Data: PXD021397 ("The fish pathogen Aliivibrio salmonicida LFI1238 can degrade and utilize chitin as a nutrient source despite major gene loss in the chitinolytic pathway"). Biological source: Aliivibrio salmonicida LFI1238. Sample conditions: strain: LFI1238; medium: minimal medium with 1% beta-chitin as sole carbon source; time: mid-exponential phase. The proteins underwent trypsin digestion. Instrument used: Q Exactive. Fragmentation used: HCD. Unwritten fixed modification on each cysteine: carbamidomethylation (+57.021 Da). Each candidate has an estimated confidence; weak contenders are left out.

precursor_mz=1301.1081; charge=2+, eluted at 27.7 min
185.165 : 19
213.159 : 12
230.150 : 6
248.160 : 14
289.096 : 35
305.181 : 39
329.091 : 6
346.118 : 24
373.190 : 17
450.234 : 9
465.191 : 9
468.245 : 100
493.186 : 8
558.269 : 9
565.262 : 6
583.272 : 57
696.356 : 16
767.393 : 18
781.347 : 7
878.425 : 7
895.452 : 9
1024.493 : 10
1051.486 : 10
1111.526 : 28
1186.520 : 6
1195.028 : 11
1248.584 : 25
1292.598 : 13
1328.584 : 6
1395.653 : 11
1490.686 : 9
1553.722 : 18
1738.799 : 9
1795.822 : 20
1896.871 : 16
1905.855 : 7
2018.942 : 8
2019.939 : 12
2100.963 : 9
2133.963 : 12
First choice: VICQGFTGGQGTFHSEQAIDYGTK
Chance of being right: 99%
Modifications: only the fixed ones
Molecular formula: C113H169N31O38S
Bond coverage: 19 of 23
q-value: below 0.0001
Observed mass: 2600.202 Da
Stretches of unproven order: V1-I2, G9-Q10, G11-T12, T23-K24
Fragment ions:
a2	185.17
b2	213.16
y2-18	230.15
y2	248.16
internal CQ	289.10
y3	305.18
internal CQG	346.12
b3	373.19
y4-18	450.23
y4	468.25
internal CQGF	493.19
b5	558.27
y5-18	565.26
y5	583.27
y6	696.36
y7	767.39
y8-17	878.43
y8	895.45
y9	1024.49
y10	1111.53
y22-17(2+)	1186.52
y22(2+)	1195.03
y11	1248.58
precursor-17(2+)	1292.60
y12	1395.65
b14	1490.69
y14	1553.72
y16	1738.80
y17	1795.82
y18	1896.87
b18	1905.86
b19	2018.94
b19 iso1	2019.94
y20	2100.96
b20	2133.96